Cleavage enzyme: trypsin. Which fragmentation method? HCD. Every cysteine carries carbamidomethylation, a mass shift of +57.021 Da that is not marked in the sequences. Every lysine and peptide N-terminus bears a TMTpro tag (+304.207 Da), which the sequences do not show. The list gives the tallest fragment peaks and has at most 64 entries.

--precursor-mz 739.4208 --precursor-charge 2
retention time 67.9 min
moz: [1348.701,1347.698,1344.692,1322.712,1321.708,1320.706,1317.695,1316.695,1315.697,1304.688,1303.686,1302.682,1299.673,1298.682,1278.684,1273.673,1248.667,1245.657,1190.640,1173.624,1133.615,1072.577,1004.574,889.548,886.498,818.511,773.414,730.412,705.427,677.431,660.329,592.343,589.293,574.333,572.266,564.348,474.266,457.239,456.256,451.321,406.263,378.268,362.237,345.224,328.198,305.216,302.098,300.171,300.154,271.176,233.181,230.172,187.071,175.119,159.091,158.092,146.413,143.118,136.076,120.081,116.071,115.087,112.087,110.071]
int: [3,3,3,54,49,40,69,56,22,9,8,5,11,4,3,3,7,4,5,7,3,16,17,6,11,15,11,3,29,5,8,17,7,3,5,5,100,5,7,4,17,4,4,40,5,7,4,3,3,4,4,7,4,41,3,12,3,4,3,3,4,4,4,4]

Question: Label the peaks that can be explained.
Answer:
y1	175.119
y3	345.224
y4	474.266
y5	589.293
y6	660.329
y7	773.414
y8	886.498
y9	1072.577
b1	406.263
b2	592.343
b3	705.427
b4	818.511
b5	889.548
b6	1004.574
b7	1133.615
b8	1190.640
y1-NH3	158.092
y2-NH3	271.176
y3-NH3	328.198
y4-H2O	456.256
y4-NH3	457.239
y5-NH3	572.266
b2-H2O	574.333
a1	378.268
a2	564.348
a3	677.431
prec-H2O²⁺	730.412
internal AD	187.071
internal LAD	300.154
internal WL	300.171
internal DEG	302.098
immonium R-NH3	112.087
immonium W	159.091
tag ion	305.216

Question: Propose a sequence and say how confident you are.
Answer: TWLLADEGLR
ID confidence: 0.99

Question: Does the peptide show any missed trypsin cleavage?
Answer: Missed sites: 0.

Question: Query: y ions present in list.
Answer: y1, y3, y4, y5, y6, y7, y8 and y9.

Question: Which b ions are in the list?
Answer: b1, b2, b3, b4, b5, b6, b7 and b8.